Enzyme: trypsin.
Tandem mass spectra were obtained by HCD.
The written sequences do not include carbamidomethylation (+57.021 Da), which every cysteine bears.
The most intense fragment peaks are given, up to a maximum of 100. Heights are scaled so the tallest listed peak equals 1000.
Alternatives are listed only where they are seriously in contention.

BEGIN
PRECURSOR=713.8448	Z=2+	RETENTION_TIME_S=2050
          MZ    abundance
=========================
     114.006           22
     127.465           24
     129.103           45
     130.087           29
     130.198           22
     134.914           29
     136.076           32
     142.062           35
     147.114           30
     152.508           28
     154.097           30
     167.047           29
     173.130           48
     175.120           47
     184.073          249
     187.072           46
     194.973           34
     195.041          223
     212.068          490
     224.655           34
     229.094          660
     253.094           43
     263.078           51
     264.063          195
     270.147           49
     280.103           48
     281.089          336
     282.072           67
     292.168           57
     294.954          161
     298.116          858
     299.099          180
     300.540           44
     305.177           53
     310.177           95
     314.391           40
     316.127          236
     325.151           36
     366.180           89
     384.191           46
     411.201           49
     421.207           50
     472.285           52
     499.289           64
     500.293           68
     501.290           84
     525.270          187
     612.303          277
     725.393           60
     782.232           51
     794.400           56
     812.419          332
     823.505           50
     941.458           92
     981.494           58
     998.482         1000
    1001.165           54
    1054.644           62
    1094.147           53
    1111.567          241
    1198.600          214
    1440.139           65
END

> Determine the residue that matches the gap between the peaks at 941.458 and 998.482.
The interval measures 57.024 and matches glycine (G), residue mass 57.021.

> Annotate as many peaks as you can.
| m/z | ion |
|---|---|
| 147.114 | y(1) +K |
| 310.177 | y(2) +Y |
| 525.270 | y(4) +SQ |
| 612.303 | y(5) +S |
| 725.393 | y(6) +L |
| 812.419 | y(7) +S |
| 941.458 | y(8) +E |
| 998.482 | y(9) +G |
| 1111.567 | y(10) +I |
| 1198.600 | y(11) +S |
| 229.094 | b(2) +NN |
| 316.127 | b(3) +S |
| 129.103 | y(1)-H2O |
| 130.087 | y(1)-NH3 |
| 292.168 | y(2)-H2O |
| 421.207 | y(3)-NH3 |
| 212.068 | b(2)-NH3 |
| 298.116 | b(3)-H2O |
| 299.099 | b(3)-NH3 |
| 411.201 | b(4)-H2O |
| 187.072 | int GE |
| 136.076 | imm(Y) |

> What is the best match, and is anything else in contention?
1) NNSIGESLSSQYK	99%

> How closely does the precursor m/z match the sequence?
Calculated m/z 713.8441 implies an error of +1.0 ppm.

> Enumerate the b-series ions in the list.
b2 and b3.

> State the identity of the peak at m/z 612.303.
At m/z 612.303: y(5), corresponding to the last 5 residues (SSQYK), charge 1+.